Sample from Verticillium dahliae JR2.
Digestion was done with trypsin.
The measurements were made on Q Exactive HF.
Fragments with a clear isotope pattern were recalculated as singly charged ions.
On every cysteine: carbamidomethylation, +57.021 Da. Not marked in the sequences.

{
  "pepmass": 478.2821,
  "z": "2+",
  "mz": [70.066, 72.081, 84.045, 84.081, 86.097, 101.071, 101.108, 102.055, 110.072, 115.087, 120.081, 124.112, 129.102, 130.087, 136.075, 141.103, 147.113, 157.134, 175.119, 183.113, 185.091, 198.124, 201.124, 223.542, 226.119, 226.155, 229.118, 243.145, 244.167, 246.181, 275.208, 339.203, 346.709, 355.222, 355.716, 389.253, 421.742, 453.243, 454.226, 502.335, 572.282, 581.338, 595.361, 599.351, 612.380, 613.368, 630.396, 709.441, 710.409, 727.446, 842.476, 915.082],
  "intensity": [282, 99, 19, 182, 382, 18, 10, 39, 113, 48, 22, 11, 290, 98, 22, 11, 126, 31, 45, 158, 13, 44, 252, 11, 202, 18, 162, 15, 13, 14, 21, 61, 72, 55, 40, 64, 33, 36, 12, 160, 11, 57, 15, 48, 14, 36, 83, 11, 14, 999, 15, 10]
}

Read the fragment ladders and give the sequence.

The uncharged mass of the precursor at m/z 478.2821 (2+) is 954.550 Da.

y ladder from the C-terminus, baseline water + proton = 19.018:
y1 147.113: +128.095 = K
y2 275.208: +128.095 = K
y3 389.253: +114.045 = N
y4 502.335: +113.082 = L/I
y5 630.396: +128.061 = Q
y6 727.446: +97.050 = P
y7 842.476: +115.030 = D
Taking the last y ion from MH+ leaves 113.08 = L/I

For the b series, read from the N-terminus and start from a proton (1.007):
b2 229.118: +228.111 = a gap consistent with D + L/I, or E + V, or M + P
b4 454.226: +225.108 = a gap consistent with P + Q

Peptide: LDPQLNKK | calculated mass: 954.550 Da. The mass differences alone cannot distinguish L from I.

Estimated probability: 99%
Ions assigned: y1 (147.113), y2 (275.208), y3 (389.253), y4 (502.335), y5 (630.396), y6 (727.446), y7 (842.476), y7++ (421.742), b2 (229.118), b4 (454.226), y1-H2O (129.102), y1-NH3 (130.087), y5-NH3 (613.368), y6-NH3++ (355.716), a2 (201.124), PQ-CO internal (198.124), PQ internal (226.119), NK internal (243.145), PQL internal (339.203), PQLNK internal (581.338), imm P (70.066), imm Q-NH3 (84.045), imm K-NH3 (84.081), imm L/I (86.097), imm Q (101.071), imm K (101.108)